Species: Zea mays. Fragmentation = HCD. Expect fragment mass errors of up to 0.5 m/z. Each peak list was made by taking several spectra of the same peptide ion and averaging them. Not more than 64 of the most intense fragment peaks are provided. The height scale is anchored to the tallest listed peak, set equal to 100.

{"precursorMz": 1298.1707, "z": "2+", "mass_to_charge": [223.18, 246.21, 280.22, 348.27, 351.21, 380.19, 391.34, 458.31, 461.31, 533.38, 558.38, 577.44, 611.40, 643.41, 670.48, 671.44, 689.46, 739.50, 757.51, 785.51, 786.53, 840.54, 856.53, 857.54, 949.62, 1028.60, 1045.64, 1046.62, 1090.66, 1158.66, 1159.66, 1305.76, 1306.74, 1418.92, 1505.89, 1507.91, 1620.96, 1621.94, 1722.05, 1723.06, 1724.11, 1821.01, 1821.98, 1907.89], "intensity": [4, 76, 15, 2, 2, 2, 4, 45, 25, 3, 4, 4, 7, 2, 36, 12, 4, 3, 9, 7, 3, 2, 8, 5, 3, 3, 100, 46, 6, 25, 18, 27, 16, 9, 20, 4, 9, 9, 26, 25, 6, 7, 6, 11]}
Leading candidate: PLSYVQSVTDSLFLPYDLVPDAR
Conf.: 99%
PTMs: none | Chemical formula: C120H183N27O37 | Matched intensity: 86% | Residues whose order the peaks leave open: P1-Y4, V5-S7, P15-Y16, L18-V19, P20-D21, A22-R23
Peak assignments:
- y9, 1045.64
- y2, 246.21
- y9 isotope, 1046.62
- y4, 458.31
- y6, 670.48
- y11, 1305.76
- y15, 1722.05
- b4, 461.31
- y10, 1158.66
- y15 isotope, 1723.06
- y13, 1505.89
- y11 isotope, 1306.74
- b3-18, 280.22
- y17 or b17-18, 1907.89
- y12, 1418.92
- y14, 1620.96
- y14 isotope, 1621.94
- b7-18, 757.51
- b8-18, 856.53
- y7, 785.51
- y16, 1821.01
- y16 isotope, 1821.98
- b10, 1090.66
- y7 isotope, 786.53
- y9-17, 1028.60